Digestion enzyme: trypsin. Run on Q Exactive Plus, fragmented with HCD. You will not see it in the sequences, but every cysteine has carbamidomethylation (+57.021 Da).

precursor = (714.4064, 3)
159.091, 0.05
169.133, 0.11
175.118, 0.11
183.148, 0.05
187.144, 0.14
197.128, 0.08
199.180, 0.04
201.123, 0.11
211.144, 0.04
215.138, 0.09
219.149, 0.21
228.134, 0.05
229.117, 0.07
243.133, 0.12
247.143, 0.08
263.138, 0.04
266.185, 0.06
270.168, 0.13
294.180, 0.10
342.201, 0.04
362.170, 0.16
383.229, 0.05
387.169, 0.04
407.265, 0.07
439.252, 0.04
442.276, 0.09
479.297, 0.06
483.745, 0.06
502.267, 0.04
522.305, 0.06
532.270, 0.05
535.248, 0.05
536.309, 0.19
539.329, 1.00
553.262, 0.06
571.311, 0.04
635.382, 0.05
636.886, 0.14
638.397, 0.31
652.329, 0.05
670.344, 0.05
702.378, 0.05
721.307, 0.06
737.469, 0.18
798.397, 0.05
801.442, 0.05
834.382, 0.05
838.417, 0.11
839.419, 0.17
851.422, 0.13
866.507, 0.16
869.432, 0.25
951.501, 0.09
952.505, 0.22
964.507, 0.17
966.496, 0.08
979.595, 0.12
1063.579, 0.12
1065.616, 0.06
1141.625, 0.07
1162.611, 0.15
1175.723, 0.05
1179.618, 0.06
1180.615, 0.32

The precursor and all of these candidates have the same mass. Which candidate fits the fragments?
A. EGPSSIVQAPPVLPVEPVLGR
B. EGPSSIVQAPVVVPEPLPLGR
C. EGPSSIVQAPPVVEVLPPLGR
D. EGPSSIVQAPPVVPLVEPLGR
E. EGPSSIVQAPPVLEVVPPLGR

Answer: E, EGPSSIVQAPPVLEVVPPLGR. The b and y ion matches total 10 for A, 8 for B, 12 for C, 11 for D and 15 for E.

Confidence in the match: 0.99
Marked peaks: int. PV-CO 169.13, y1 175.12, int. PL-CO 183.15, int. PV 197.13, int. SI 201.12, int. PL 211.14, int. LE-CO 215.14, int. VQ 228.13, int. EV 229.12, int. LE 243.13, y5++ 270.17, int. PPV 294.18, int. VLE 342.20, int. PPVL 407.27, int. PVLE 439.25, y4 442.28, y5-NH3 522.31, int. PPVLE 536.31, y5 539.33, b6-H2O 553.26, y12++ 636.89, y6 638.40, b7-H2O 652.33, b7 670.34, y7 737.47, b8 798.40, b9-H2O 851.42, y8 866.51, b9 869.43, b10 966.50, y9 979.60, b12 1162.61, y11 1175.72